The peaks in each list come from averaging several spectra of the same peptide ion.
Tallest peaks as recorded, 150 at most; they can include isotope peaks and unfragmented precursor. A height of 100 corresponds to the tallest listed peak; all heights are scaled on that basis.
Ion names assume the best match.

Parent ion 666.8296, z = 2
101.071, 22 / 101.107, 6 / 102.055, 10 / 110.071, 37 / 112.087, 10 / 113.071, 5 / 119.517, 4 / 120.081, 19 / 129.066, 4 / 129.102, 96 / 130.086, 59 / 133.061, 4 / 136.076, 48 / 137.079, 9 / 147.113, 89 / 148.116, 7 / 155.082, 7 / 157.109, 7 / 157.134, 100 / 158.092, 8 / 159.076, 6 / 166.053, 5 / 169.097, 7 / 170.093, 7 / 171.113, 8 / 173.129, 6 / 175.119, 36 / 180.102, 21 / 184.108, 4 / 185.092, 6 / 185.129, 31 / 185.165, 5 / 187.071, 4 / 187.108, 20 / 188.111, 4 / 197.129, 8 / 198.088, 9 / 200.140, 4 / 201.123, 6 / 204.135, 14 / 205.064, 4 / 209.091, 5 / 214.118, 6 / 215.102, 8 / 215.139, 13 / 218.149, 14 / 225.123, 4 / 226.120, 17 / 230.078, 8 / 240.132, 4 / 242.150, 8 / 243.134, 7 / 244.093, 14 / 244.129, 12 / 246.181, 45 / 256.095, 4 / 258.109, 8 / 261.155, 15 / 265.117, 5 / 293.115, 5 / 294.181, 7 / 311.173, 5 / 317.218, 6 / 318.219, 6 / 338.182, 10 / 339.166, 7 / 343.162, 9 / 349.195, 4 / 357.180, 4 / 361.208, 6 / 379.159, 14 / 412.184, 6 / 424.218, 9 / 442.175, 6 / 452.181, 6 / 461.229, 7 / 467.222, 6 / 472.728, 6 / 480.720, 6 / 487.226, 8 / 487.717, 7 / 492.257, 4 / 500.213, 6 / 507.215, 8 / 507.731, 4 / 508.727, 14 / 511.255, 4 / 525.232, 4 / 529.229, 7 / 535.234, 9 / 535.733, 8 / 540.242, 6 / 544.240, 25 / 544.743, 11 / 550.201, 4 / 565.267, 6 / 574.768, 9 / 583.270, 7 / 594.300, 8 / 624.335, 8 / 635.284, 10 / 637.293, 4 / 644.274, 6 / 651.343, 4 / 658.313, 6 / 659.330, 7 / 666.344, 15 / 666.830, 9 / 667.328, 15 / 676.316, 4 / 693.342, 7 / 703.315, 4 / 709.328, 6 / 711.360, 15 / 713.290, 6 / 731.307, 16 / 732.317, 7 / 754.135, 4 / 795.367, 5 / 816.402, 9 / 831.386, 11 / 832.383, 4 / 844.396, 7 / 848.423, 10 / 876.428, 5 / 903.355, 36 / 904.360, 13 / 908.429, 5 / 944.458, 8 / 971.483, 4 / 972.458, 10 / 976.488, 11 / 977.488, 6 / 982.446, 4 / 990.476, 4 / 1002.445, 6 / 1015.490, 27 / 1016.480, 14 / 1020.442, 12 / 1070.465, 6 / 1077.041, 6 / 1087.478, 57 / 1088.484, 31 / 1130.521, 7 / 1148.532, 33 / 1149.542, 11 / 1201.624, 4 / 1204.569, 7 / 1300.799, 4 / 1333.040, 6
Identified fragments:
| m/z | ion |
|---|---|
| 147.113 | y1 |
| 246.181 | y2 |
| 361.208 | y3 |
| 1148.532 | y10 |
| 574.768 | y10²⁺ |
| 185.129 | b2 |
| 242.150 | b3 |
| 379.159 | b4 |
| 507.215 | b5 |
| 644.274 | b6 |
| 731.307 | b7 |
| 844.396 | b8 |
| 972.458 | b9 |
| 1087.478 | b10 |
| 544.240 | b10²⁺ |
| 129.102 | y1-H2O |
| 130.086 | y1-NH3 |
| 1130.521 | y10-H2O |
| 713.290 | b7-H2O |
| 535.234 | b10-H2O²⁺ |
| 157.134 | a2 |
| 703.315 | a7 |
| 816.402 | a8 |
| 944.458 | a9 |
| 658.313 | prec-NH3²⁺ |
| 666.830 | prec²⁺ |
| 338.182 | int HSL |
| 343.162 | int QDV |
| 357.180 | int LQD |
| 101.071 | immonium Q |
| 101.107 | immonium K |
| 110.071 | immonium H |
| 148.116 | y1 M+1 |
| 535.733 | b10-H2O²⁺ M+1 |
| 544.743 | b10²⁺ M+1 |
| 732.317 | b7 M+1 |
| 1088.484 | b10 M+1 |
| 1149.542 | y10 M+1 |
Candidates:
1. ALGDQHSLQDVK with a sodium ion in place of a proton (+21.982 Da) (unlocalised), 99%
From protein: Xylulose kinase (xylB, P09099) | Position in protein: 58-69 | Species: Escherichia coli

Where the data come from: Sample origin: Escherichia coli. Ion dissociation was performed by HCD.